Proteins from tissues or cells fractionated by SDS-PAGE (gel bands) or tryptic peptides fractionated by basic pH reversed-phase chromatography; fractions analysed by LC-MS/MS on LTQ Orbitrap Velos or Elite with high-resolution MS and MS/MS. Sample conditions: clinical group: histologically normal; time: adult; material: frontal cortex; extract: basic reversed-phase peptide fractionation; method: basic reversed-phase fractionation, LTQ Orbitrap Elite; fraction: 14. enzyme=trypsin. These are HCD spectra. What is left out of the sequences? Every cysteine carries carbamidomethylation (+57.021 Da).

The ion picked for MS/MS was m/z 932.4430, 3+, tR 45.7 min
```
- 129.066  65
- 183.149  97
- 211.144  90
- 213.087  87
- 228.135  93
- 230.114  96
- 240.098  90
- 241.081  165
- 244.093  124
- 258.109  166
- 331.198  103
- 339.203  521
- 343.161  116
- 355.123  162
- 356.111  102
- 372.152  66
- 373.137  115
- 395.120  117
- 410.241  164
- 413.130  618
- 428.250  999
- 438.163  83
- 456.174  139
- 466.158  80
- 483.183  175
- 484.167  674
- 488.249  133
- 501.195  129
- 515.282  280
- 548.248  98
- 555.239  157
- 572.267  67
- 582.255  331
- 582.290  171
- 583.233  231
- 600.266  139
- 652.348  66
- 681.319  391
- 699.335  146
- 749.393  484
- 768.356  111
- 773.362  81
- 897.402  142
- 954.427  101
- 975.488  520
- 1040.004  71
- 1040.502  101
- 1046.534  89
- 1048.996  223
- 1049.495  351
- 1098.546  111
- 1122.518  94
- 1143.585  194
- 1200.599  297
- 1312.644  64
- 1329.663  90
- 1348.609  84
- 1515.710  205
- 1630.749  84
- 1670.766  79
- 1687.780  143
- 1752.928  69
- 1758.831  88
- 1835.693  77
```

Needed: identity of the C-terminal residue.
Lysine, i.e. K.

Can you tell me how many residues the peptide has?
The peptide is 28 residues long.

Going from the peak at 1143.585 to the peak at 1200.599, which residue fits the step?
The two peaks differ by 57.014; this matches glycine (G), residue mass 57.021.

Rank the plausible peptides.
QEN[Deamidated]GAVVPLQAGDGEEGPAPEPHSPPSK
Probability correct: 99%
Next best: none in contention

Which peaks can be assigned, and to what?
y3	331.198
y4	428.250
y5	515.282
y6	652.348
y7	749.393
y9	975.488
y9++	488.249
y10	1046.534
y11	1143.585
y12	1200.599
y13	1329.663
y15	1515.710
y16	1630.749
y17	1687.780
y21++	1048.996
y22++	1098.546
b2	258.109
b3	373.137
b5	501.195
b6	600.266
b7	699.335
y4-H2O	410.241
y21-H2O++	1040.004
y21-NH3++	1040.502
b2-H2O	240.098
b2-NH3	241.081
b3-H2O	355.123
b3-NH3	356.111
b4-NH3	413.130
b5-H2O	483.183
b5-NH3	484.167
b6-H2O	582.255
b6-NH3	583.233
b7-H2O	681.319
a2	230.114
a6	572.267
GA internal	129.066
PL-CO internal	183.149
PL internal	211.144
GAV internal	228.135
N[Deamidated]GA internal	244.093
PLQ internal	339.203
N[Deamidated]GAV internal	343.161
QAGD internal	372.152
PEPHS internal	548.248
PLQAGD internal	582.290
y21++ M+1	1049.495

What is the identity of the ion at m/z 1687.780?
m/z 1687.780 = y17; the last 17 residues (GDGEEGPAPEPHSPPSK), charge 1+.

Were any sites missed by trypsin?
None present.

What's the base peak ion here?
The signal at m/z 428.250 corresponds to y4, namely the last 4 residues (PPSK), charge 1+.

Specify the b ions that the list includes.
b2, b3, b5, b6 and b7.